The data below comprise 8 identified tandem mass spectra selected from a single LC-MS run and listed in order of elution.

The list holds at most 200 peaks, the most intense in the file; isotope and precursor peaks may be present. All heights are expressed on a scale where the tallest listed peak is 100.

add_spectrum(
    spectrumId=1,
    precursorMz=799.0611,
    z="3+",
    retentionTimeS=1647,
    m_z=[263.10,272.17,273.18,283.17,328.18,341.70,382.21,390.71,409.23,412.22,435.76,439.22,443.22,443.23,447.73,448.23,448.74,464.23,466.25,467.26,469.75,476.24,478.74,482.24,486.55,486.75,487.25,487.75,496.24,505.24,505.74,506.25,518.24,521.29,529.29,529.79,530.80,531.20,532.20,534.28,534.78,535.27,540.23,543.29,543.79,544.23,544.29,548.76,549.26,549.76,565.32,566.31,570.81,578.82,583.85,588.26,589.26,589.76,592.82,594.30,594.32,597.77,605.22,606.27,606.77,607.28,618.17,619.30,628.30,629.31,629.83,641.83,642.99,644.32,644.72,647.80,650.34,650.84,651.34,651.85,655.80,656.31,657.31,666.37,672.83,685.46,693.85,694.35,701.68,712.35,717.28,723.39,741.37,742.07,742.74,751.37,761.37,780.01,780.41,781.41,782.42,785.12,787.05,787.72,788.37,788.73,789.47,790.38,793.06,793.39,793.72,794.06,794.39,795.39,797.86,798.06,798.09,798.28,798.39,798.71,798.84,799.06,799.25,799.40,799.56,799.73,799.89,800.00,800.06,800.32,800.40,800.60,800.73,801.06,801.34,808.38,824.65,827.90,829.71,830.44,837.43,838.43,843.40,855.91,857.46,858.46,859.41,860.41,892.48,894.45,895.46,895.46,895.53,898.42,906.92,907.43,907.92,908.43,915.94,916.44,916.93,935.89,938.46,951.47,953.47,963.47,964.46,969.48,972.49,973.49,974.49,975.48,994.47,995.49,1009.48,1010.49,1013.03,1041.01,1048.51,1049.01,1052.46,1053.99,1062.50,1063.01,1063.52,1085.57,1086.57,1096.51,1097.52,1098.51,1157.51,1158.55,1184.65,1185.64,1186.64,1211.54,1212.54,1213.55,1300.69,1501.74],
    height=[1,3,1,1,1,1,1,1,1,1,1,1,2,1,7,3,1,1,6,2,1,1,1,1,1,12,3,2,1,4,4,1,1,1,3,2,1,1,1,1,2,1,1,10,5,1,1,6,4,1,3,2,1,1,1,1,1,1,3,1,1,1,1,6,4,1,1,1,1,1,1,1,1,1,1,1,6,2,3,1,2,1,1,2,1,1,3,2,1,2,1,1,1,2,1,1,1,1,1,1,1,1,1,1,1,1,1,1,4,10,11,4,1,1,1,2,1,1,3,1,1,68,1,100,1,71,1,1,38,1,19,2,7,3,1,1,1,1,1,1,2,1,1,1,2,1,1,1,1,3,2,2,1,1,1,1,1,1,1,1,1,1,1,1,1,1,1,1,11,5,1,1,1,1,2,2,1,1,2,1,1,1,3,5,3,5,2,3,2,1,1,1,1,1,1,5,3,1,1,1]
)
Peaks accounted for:
272.17 → y2 +PR
409.23 → y3 +H
466.25 → y4 +G
565.32 → y5 +V
283.17 → y5^2
666.37 → y6 +T
780.41 → y7 +N
390.71 → y7^2
837.43 → y8 +G
894.45 → y9 +G
447.73 → y9^2
1048.51 → y20^2
857.46 → b8
972.49 → b9 +D
486.75 → b9^2
1085.57 → b10 +L
543.29 → b10^2
1184.65 → b11 +V
592.82 → b11^2
650.34 → b12^2 +D
693.85 → b13^2 +S
439.22 → y9-NH3^2
496.24 → y10-NH3^2
534.78 → b10-NH3^2
641.83 → b12-NH3^2
855.91 → b17-H2O^2
906.92 → b18-NH3^2
793.06 → prec-NH3^3
443.22 → int. DLVD
273.18 → y2 13C
448.23 → y9^2 13C
487.25 → b9^2 13C
487.75 → b9^2 13C2
543.79 → b10^2 13C
544.29 → b10^2 13C2
650.84 → b12^2 13C
651.34 → b12^2 13C2
694.35 → b13^2 13C
793.39 → prec-NH3^3 13C
793.72 → prec-NH3^3 13C2
794.06 → prec-NH3^3 13C3
838.43 → y8 13C
858.46 → b8 13C
895.46 → y9 13C
895.46 → y9 13C
907.43 → b18-NH3^2 13C
973.49 → b9 13C
974.49 → b9 13C2
1049.01 → y20^2 13C
1086.57 → b10 13C
Candidates, best first:
1) LANRPSAFDLVDSNGGNTVGHPR via the M+1 peak	90%
Matched intensity: 26%
Neutral mass: 2394.161 Da (M+1 peak)

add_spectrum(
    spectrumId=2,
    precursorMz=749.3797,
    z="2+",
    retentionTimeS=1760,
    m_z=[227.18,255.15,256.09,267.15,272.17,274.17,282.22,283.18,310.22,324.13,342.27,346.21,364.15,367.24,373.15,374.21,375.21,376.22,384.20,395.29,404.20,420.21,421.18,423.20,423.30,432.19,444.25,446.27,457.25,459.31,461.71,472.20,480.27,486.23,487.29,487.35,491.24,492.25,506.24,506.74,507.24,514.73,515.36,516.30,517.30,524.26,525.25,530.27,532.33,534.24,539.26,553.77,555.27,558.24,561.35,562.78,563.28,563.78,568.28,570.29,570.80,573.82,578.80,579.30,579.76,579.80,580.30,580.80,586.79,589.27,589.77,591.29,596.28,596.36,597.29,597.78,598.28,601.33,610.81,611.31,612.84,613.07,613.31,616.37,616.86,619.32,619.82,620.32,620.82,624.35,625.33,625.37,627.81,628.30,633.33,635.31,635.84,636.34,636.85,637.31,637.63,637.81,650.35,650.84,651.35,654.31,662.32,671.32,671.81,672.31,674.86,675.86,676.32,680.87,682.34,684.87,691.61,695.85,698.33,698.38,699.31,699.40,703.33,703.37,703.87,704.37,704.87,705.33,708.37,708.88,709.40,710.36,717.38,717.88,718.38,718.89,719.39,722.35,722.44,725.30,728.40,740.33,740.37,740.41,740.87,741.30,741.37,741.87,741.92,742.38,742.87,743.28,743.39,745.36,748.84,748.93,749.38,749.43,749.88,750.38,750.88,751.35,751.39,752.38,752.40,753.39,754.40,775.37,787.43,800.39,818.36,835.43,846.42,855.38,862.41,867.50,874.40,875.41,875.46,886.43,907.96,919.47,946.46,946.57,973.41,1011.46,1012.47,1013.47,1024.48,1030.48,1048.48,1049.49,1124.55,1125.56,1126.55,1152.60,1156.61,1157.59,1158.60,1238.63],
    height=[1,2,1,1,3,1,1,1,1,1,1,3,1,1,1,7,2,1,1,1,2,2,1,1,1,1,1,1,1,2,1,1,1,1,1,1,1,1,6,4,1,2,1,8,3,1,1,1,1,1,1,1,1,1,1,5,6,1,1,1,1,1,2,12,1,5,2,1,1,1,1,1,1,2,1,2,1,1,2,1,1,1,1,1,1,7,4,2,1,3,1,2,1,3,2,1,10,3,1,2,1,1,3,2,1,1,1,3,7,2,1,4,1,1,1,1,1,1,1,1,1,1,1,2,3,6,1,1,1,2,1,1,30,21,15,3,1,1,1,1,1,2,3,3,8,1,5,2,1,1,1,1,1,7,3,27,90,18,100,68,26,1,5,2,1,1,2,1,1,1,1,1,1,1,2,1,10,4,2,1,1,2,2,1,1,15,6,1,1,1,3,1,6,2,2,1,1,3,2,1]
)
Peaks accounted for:
272.17 → y2 +PR
516.30 → y4 +LM
745.36 → y6 +ND
874.40 → y7 +E
1011.46 → y8 +H
506.24 → y8^2
1124.55 → y9 +L
562.78 → y9^2
619.32 → y10^2 +I
675.86 → y11^2 +L
374.21 → b3 +M[+15.9949]LI
487.29 → b4 +L
624.35 → b5 +H
662.32 → b11^2
255.15 → y2-NH3
613.31 → y5-H2O
553.77 → y9-H2O^2
610.81 → y10-NH3^2
346.21 → a3
717.38 → prec-CH4SO^2
740.37 → prec-H2O^2
740.87 → prec-NH3^2
749.38 → prec^2
472.20 → int. ENDL
375.21 → b3 13C
376.22 → b3 13C2
517.30 → y4 13C
563.28 → y9^2 13C
563.78 → y9^2 13C2
611.31 → y10-NH3^2 13C
619.82 → y10^2 13C
620.32 → y10^2 13C2
620.82 → y10^2 13C3
717.88 → prec-CH4SO^2 13C
718.38 → prec-CH4SO^2 13C2
718.89 → prec-CH4SO^2 13C3
741.37 → prec-NH3^2 13C
741.87 → prec-NH3^2 13C2
742.38 → prec-NH3^2 13C3
749.88 → prec^2 13C
750.38 → prec^2 13C2
750.88 → prec^2 13C3
875.41 → y7 13C
1012.47 → y8 13C
1013.47 → y8 13C2
1125.56 → y9 13C
1126.55 → y9 13C2
Candidates, best first:
1) M[+15.9949]LILHENDLMPR	99%
Matched intensity: 65%
Neutral mass: 1496.745 Da

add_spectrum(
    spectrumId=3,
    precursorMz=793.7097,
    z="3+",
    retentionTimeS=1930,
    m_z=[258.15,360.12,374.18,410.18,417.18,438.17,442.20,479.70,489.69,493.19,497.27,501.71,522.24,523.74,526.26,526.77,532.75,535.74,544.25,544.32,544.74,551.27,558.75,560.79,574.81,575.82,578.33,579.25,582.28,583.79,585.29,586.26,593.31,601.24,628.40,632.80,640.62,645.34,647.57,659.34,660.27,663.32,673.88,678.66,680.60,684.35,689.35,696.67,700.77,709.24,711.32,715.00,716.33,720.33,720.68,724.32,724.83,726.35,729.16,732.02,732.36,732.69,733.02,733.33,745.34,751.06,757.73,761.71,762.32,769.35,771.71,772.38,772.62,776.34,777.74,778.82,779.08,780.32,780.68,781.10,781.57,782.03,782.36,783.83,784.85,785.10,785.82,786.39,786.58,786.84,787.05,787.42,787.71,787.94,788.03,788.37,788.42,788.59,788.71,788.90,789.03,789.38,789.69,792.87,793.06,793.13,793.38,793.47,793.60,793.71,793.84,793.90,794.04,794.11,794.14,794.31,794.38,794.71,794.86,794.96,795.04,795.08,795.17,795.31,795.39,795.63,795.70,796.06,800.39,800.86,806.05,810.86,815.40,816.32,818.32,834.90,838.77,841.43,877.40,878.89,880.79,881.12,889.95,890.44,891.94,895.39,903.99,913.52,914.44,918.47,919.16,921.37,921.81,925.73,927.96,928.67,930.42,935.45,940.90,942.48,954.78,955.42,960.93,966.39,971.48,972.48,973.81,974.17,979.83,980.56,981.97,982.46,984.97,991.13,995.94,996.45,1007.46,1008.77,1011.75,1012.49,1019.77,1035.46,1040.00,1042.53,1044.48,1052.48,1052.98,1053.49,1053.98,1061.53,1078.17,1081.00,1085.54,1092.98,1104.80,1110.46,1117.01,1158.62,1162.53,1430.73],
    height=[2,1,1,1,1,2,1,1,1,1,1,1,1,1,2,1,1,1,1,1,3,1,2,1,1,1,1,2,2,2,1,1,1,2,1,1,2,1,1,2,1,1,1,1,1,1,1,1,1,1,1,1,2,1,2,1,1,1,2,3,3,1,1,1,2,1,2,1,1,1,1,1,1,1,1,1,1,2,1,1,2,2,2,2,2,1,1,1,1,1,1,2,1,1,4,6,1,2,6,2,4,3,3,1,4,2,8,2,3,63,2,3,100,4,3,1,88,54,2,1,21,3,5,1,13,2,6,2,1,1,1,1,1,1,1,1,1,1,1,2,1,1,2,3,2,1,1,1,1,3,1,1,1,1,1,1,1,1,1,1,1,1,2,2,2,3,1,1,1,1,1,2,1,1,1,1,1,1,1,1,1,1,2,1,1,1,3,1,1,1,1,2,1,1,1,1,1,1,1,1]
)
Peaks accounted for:
914.44 → y7
526.26 → y8^2 +H
689.35 → y11^2 +IVN
889.95 → y14^2 +SQW
971.48 → y15^2 +Y
1040.00 → y16^2 +H
438.17 → b4
601.24 → b5 +Y
816.32 → b7 +SQ
501.71 → b8^2 +W
733.33 → b12^2
878.89 → b14^2 +YQ
995.94 → b16^2 +YA
1052.48 → b17^2 +I
1117.01 → b18^2 +E
493.19 → b8-NH3^2
724.32 → b12-H2O^2
724.83 → b12-NH3^2
410.18 → a4
787.71 → prec-H2O^3
788.03 → prec-NH3^3
793.71 → prec^3
526.77 → y8^2 13C
788.37 → prec-NH3^3 13C
794.04 → prec^3 13C
890.44 → y14^2 13C
996.45 → b16^2 13C
Candidates, best first:
1) GENHYSQWIVNHYQYAIEK	90%
Matched intensity: 32%
Neutral mass: 2378.107 Da

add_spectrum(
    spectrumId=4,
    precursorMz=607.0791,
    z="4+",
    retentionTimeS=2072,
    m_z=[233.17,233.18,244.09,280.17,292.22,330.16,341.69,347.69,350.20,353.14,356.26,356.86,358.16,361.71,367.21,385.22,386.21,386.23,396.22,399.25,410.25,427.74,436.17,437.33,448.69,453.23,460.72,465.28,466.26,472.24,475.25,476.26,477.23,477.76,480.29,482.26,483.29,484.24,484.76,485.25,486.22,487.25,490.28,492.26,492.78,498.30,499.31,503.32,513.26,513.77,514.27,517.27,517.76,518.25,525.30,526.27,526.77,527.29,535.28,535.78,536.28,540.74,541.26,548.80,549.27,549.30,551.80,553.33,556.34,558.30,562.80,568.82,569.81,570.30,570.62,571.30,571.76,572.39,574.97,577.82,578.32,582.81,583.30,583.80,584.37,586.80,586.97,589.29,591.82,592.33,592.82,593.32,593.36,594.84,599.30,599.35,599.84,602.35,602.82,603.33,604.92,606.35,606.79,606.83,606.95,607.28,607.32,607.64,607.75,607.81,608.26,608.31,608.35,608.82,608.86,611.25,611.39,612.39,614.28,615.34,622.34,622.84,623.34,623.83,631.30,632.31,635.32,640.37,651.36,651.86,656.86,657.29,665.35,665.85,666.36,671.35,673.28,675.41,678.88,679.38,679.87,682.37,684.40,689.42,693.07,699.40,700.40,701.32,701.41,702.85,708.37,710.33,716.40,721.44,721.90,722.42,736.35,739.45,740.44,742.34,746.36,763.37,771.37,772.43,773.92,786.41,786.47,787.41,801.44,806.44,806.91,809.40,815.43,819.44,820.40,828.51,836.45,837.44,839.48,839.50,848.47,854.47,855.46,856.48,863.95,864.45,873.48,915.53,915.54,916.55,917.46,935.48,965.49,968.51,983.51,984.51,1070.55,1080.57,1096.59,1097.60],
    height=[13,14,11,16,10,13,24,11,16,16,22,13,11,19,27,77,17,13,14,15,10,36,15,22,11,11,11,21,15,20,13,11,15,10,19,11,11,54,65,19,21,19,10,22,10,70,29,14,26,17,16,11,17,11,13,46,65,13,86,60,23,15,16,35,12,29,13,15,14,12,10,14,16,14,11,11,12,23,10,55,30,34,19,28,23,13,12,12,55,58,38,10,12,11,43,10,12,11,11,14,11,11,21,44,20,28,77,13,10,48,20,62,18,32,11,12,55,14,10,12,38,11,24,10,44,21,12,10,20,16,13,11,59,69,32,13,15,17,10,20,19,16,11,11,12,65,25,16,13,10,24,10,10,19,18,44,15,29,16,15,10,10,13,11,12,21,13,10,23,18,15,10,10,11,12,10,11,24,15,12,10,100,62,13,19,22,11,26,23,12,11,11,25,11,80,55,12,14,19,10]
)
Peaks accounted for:
385.22 → y3 +HTK
498.30 → y4 +I
611.39 → y5 +L
739.45 → y6 +Q
854.47 → y7 +D
427.74 → y7^2
983.51 → y8 +E
492.26 → y8^2
1096.59 → y9 +L
548.80 → y9^2
622.34 → y10^2 +F
678.88 → y11^2 +L
815.43 → y14^2 +GDT
863.95 → y15^2 +P
356.26 → b3 +KVK
584.37 → b5 +VE
699.40 → b6 +D
350.20 → b6^2
968.51 → b9 +PGD
484.76 → b9^2
535.28 → b10^2 +T
591.82 → b11^2 +L
665.35 → b12^2 +F
721.90 → b13^2 +L
786.41 → b14^2 +E
367.21 → y3-H2O
480.29 → y4-H2O
721.44 → y6-H2O
722.42 → y6-NH3
361.71 → y6-NH3^2
837.44 → y7-NH3
965.49 → y8-H2O
806.91 → y14-NH3^2
437.33 → b4-H2O
682.37 → b6-NH3
341.69 → b6-NH3^2
836.45 → b8-NH3
526.27 → b10-H2O^2
526.77 → b10-NH3^2
582.81 → b11-H2O^2
583.30 → b11-NH3^2
1080.57 → b19-H2O^2
602.82 → prec-NH3^4
244.09 → int. DQ
330.16 → int. DTL
465.28 → int. LIHT
472.24 → int. KVED
477.23 → int. DTLF
484.24 → int. PGDTL
486.22 → int. LEDQ
631.30 → int. PGDTLF
386.23 → y3 13C
535.78 → b10^2 13C
536.28 → b10^2 13C2
549.30 → y9^2 13C
583.80 → b11-NH3^2 13C
612.39 → y5 13C
622.84 → y10^2 13C
632.31 → int. PGDTLF 13C
665.85 → b12^2 13C
666.36 → b12^2 13C2
740.44 → y6 13C
864.45 → y15^2 13C
984.51 → y8 13C
1097.60 → y9 13C
Candidates, best first:
1) KVKVEDPGDTLFLEDQLIHTK	99%
Matched intensity: 48%
Neutral mass: 2424.287 Da

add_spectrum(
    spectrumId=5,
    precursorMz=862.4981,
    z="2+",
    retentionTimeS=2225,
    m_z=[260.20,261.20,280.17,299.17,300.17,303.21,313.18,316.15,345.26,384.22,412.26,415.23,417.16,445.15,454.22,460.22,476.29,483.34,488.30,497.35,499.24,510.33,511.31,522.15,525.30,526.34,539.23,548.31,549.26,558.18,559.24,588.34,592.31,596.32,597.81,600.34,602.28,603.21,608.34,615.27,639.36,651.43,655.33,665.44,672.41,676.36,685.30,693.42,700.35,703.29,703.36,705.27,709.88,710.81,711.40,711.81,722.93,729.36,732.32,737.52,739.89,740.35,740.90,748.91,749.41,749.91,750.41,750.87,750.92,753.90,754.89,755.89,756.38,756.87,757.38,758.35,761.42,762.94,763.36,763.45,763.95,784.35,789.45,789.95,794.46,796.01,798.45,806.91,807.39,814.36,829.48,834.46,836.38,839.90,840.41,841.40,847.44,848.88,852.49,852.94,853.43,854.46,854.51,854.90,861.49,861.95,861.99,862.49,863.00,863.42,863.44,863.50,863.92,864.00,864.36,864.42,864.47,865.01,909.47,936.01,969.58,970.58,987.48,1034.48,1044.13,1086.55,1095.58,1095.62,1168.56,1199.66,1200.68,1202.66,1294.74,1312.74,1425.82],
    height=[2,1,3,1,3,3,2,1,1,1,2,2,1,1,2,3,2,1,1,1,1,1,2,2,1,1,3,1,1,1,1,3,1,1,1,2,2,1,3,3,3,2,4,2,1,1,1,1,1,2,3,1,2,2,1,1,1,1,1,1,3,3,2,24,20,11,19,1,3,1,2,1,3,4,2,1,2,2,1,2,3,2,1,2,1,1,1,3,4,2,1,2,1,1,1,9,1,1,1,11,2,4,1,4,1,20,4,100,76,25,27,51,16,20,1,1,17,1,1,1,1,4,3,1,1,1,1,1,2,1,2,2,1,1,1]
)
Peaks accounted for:
260.20 → y2 +IK
488.30 → y4 +LD
969.58 → y8
1199.66 → y10 +TE
600.34 → y10^2
1312.74 → y11 +I
1425.82 → y12 +L
762.94 → y13^2 +V
299.17 → b3 +AQV
412.26 → b4 +L
852.49 → b8
789.45 → b14^2
854.51 → y7-H2O
476.29 → y8-H2O^2
1294.74 → y11-H2O
834.46 → b8-H2O
261.20 → y2 13C
789.95 → b14^2 13C
Candidates, best first:
1) AQVLITEPIRDLDIK	90%
Matched intensity: 4%
Neutral mass: 1722.982 Da

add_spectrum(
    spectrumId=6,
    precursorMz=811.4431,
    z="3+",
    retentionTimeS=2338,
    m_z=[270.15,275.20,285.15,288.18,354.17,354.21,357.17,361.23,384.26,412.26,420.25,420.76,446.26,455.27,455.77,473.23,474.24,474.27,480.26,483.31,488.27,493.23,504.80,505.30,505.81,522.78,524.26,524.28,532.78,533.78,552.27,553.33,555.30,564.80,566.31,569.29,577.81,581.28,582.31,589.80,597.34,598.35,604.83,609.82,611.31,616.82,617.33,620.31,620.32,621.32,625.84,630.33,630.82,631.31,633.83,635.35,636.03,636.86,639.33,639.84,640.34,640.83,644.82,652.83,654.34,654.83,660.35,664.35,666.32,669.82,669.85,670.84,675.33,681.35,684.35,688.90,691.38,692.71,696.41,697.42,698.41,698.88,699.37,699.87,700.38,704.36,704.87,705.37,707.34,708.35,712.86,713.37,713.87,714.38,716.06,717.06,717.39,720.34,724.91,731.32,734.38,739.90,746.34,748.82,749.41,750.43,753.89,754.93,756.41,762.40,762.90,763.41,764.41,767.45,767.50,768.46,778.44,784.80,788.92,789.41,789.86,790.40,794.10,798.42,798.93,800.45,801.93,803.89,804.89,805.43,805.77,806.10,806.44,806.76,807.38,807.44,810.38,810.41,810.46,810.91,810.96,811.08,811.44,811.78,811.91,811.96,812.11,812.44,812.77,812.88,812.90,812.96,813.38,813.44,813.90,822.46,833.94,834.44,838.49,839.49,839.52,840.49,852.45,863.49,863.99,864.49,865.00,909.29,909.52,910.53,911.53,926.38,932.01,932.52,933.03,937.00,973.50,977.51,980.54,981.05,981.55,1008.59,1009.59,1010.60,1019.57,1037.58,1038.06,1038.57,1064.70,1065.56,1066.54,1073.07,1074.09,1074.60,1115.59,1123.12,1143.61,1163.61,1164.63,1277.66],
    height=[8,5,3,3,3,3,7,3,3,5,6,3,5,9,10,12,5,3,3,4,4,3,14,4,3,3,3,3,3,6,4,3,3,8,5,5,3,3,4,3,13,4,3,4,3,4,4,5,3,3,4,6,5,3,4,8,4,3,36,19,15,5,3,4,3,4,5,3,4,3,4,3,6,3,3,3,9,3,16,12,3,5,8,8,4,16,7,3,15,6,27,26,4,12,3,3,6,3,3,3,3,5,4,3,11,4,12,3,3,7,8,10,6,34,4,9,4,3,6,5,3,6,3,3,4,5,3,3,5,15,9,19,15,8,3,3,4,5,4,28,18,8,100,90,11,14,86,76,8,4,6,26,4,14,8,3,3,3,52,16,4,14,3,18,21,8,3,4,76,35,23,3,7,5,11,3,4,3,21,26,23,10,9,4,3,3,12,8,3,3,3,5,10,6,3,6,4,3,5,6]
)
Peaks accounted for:
275.20 → y2 +KK
412.26 → y3 +H
483.31 → y4 +A
597.34 → y5 +N
696.41 → y6 +V
767.45 → y7 +A
838.49 → y8 +A
909.52 → y9 +A
455.27 → y9^2
1008.59 → y10 +V
504.80 → y10^2
635.35 → y12^2 +NF
863.49 → y16^2
932.01 → y17^2 +H
980.54 → y18^2 +P
1037.58 → y19^2 +N
1073.07 → y20^2 +A
473.23 → b5
707.34 → b7 +PH
354.17 → b7^2
532.78 → b10^2 +PIF
1163.61 → b11 +V
582.31 → b11^2
1277.66 → b12 +N
639.33 → b12^2
712.86 → b13^2 +F
762.40 → b14^2 +V
1143.61 → b22^2
750.43 → y7-NH3
1164.63 → y22-NH3^2
270.15 → b3-H2O
552.27 → b6-H2O
524.26 → b10-NH3^2
630.33 → b12-H2O^2
704.36 → b13-NH3^2
753.89 → b14-NH3^2
788.92 → b15-H2O^2
805.43 → prec-H2O^3
811.44 → prec^3
285.15 → int. VAN
474.27 → int. IFVN
455.77 → y9^2 13C
474.24 → b5 13C
598.35 → y5 13C
630.82 → b12-H2O^2 13C
639.84 → b12^2 13C
640.34 → b12^2 13C2
704.87 → b13-NH3^2 13C
705.37 → b13-NH3^2 13C2
708.35 → b7 13C
713.37 → b13^2 13C
713.87 → b13^2 13C2
762.90 → b14^2 13C
768.46 → y7 13C
789.41 → b15-H2O^2 13C
805.77 → prec-H2O^3 13C
811.78 → prec^3 13C
812.11 → prec^3 13C2
812.44 → prec^3 13C3
839.49 → y8 13C
840.49 → y8 13C2
863.99 → y16^2 13C
864.49 → y16^2 13C2
865.00 → y16^2 13C3
910.53 → y9 13C
911.53 → y9 13C2
981.05 → y18^2 13C
981.55 → y18^2 13C2
1009.59 → y10 13C
1010.60 → y10 13C2
Candidates, best first:
1) STVANPHPIFVNFVAAAVNAHKK	99%
Matched intensity: 63%
Neutral mass: 2431.307 Da

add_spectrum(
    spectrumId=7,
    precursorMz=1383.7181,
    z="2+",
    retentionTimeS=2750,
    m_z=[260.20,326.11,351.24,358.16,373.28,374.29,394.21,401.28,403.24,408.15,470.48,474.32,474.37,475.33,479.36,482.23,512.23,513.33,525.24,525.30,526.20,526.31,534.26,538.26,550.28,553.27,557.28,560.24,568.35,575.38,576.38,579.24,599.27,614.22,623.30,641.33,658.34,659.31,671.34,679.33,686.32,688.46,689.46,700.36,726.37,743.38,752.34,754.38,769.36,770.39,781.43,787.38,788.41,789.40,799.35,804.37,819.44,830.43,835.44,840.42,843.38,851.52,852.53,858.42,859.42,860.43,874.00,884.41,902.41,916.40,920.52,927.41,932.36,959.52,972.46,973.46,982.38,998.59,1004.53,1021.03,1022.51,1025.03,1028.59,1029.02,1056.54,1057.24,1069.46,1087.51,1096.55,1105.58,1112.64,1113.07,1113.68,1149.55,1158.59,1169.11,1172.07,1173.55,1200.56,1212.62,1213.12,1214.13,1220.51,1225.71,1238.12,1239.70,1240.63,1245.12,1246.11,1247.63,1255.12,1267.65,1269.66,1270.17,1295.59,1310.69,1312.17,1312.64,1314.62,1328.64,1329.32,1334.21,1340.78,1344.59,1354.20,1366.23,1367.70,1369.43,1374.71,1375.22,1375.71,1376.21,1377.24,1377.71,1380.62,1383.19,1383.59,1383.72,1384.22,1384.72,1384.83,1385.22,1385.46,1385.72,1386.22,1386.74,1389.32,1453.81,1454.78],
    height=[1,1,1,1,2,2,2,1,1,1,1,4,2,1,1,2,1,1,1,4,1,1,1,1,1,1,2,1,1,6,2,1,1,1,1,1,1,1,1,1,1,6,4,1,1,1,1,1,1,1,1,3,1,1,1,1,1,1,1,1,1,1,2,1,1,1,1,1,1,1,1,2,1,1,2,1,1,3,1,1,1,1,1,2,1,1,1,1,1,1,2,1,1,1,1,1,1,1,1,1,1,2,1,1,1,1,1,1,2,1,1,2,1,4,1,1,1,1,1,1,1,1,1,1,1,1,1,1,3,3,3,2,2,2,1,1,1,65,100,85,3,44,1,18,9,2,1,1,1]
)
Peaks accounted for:
260.20 → y2 +LK
373.28 → y3 +L
474.32 → y4 +T
575.38 → y5 +T
688.46 → y6 +L
851.52 → y7 +Y
998.59 → y8 +F
1112.64 → y9 +N
1225.71 → y10 +I
1453.81 → y12 +NN
1169.11 → y20^2
1212.62 → y21^2 +S
658.34 → b6
787.38 → b7 +E
858.42 → b8 +A
972.46 → b9 +N
1200.56 → b11 +NN
525.30 → b5-H2O
769.36 → b7-H2O
840.42 → b8-H2O
1069.46 → b10-NH3
1374.71 → prec-H2O^2
1383.72 → prec^2
475.33 → y4 13C
576.38 → y5 13C
689.46 → y6 13C
859.42 → b8 13C
973.46 → b9 13C
1213.12 → y21^2 13C
1375.22 → prec-H2O^2 13C
1375.71 → prec-H2O^2 13C2
1376.21 → prec-H2O^2 13C3
1384.22 → prec^2 13C
1384.72 → prec^2 13C2
1385.22 → prec^2 13C3
Candidates, best first:
1) TQLSIDEANNNINNINFYLTTLLK	99%
Matched intensity: 74%
Neutral mass: 2765.422 Da

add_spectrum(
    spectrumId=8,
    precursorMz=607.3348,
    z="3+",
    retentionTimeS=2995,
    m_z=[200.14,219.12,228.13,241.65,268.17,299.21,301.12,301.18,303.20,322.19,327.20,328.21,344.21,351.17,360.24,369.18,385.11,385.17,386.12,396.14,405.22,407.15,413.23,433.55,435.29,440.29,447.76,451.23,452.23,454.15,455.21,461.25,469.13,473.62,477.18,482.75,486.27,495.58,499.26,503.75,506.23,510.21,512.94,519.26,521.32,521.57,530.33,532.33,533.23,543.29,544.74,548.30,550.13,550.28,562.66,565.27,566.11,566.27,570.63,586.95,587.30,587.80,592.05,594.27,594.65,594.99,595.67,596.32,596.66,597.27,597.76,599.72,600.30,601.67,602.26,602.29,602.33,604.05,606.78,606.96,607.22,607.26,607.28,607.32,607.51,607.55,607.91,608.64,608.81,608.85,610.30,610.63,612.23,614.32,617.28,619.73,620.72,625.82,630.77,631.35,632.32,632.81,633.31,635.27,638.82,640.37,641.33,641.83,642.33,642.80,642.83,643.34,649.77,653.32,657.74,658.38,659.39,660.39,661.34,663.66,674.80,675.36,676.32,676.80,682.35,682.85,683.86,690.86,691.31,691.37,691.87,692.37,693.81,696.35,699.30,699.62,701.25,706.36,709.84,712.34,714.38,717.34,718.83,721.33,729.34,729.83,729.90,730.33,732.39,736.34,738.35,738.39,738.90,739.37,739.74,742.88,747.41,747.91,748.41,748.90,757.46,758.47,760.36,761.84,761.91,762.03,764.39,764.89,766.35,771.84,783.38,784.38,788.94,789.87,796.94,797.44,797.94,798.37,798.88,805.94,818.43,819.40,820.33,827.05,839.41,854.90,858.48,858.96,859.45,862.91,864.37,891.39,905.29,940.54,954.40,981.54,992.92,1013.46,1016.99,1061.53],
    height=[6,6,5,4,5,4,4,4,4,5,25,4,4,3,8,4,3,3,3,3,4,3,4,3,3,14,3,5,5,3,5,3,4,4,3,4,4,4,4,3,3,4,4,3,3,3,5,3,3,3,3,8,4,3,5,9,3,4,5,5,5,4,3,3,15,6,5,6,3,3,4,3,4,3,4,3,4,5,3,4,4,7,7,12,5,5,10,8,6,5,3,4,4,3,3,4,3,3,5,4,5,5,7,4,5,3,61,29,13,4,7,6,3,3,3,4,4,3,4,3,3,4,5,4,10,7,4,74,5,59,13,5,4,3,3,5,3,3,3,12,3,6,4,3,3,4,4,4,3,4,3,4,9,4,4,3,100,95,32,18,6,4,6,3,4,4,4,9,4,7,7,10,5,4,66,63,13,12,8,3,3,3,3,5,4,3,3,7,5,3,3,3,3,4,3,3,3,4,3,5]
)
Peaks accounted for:
530.33 → y4
658.38 → y5 +Q
447.76 → y7^2 +HV
981.54 → y8 +S
548.30 → y9^2 +N
641.33 → y11^2 +GE
690.86 → y12^2 +V
747.41 → y13^2 +I
796.94 → y14^2 +V
228.13 → b2 +NL
327.20 → b3 +V
440.29 → b4 +I
632.32 → y11-H2O^2
632.81 → y11-NH3^2
682.35 → y12-NH3^2
738.90 → y13-NH3^2
200.14 → a2
299.21 → a3
601.67 → prec-NH3^3
328.21 → b3 13C
633.31 → y11-NH3^2 13C
641.83 → y11^2 13C
642.33 → y11^2 13C2
642.83 → y11^2 13C3
682.85 → y12-NH3^2 13C
691.37 → y12^2 13C
691.87 → y12^2 13C2
692.37 → y12^2 13C3
747.91 → y13^2 13C
748.41 → y13^2 13C2
797.44 → y14^2 13C
797.94 → y14^2 13C2
Candidates, best first:
1) NLVIVGENSHVQIIER	99%
Matched intensity: 51%
Neutral mass: 1818.983 Da
Probably co-isolated: KLDVLSGLNVAFGGEFR (3+), giving y3 451.23, y5 565.27, y6 712.34, y7 783.38, b9 940.54

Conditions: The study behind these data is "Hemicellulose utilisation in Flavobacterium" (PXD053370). Taxonomy: Flavobacterium sp. F52. Sample conditions: strain: DSM2064 (UW101); material: whole cells; medium: minimal A medium with glucose. Enzymatic digestion was performed using trypsin. The instrument used was Orbitrap Fusion.